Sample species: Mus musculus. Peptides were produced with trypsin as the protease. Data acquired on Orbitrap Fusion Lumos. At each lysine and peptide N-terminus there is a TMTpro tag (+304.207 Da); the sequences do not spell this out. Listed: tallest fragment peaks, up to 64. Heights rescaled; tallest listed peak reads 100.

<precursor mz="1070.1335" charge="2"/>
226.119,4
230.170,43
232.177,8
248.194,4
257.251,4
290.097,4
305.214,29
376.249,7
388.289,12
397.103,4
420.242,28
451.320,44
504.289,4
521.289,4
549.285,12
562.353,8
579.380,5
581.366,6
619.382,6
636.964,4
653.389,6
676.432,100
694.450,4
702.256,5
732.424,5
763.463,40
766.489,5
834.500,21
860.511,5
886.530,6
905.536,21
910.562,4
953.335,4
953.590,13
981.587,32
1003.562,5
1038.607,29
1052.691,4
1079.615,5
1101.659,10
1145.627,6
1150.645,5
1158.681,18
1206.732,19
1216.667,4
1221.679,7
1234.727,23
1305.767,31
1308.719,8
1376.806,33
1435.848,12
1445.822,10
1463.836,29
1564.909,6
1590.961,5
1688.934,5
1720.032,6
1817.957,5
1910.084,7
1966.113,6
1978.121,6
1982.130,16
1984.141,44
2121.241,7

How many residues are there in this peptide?
Peptide length = 12 residues.

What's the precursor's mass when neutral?
The value is 2138.252 Da, the product of (m/z − 1.00728) and 2.

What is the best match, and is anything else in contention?
DEKGPVAASPQK, 0.99

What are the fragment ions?
676.432 is y3 | 451.320 is y1 | 763.463 is y4 | 1376.806 is b8 | 981.587 is b3 | 1305.767 is b7 | 305.214 is intact tag | 1463.836 is b9 | 1038.607 is b4 | 420.242 is b1 | 1234.727 is b6 | 834.500 is y5 | 905.536 is y6 | 1206.732 is a6 | 1158.681 is y9 | 953.590 is a3 | 549.285 is b2 | 1435.848 is a9 | 1101.659 is y8 | 1445.822 is b9-H2O | 562.353 is y2-NH3 | 653.389 is b7 2+ | 1720.032 is y11 | 860.511 is y11 2+ | 732.424 is b9 2+ | 1688.934 is b11 | 579.380 is y2 | 521.289 is a2 | 226.119 is internal-PQ